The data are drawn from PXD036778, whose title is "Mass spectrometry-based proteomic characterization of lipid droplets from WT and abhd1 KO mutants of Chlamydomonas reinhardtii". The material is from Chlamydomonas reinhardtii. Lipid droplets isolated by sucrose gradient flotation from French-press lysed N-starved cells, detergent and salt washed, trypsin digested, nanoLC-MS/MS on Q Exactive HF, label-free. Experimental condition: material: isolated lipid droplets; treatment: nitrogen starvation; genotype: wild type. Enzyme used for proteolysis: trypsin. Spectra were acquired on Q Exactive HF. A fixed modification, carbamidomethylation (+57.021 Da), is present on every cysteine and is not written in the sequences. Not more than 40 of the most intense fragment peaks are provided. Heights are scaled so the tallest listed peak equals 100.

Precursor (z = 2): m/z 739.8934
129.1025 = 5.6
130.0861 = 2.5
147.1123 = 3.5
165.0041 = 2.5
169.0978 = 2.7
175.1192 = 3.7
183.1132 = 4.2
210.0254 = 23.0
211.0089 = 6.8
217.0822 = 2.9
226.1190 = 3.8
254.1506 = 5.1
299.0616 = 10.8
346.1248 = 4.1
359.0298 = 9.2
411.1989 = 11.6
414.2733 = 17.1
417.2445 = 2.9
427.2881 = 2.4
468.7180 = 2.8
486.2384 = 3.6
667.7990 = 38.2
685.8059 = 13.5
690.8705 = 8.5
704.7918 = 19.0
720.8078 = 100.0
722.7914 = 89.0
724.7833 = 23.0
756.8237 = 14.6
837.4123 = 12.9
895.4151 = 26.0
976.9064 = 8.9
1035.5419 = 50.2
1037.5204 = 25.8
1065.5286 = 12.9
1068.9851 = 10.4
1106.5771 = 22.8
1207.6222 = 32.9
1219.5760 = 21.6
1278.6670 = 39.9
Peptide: VTATASINDVAPGIK and a sodium ion in place of a proton (+21.982 Da), position not fixed by the fragments, high
Protein match: Uncharacterized protein (CHLRE_05g241950v5, A8I528)
Residues: 80-94
Measured neutral mass: 1477.772 Da
Peak assignments:
147.11  y1
414.27  y4
1035.54  y10
1106.58  y11
1207.62  y12
1278.67  y13
895.42  b9
1065.53  b11
1219.58  b13
129.10  y1-H2O
130.09  y1-NH3
183.11  b2-H2O
254.15  b3-H2O
1037.52  a11
226.12  internal APG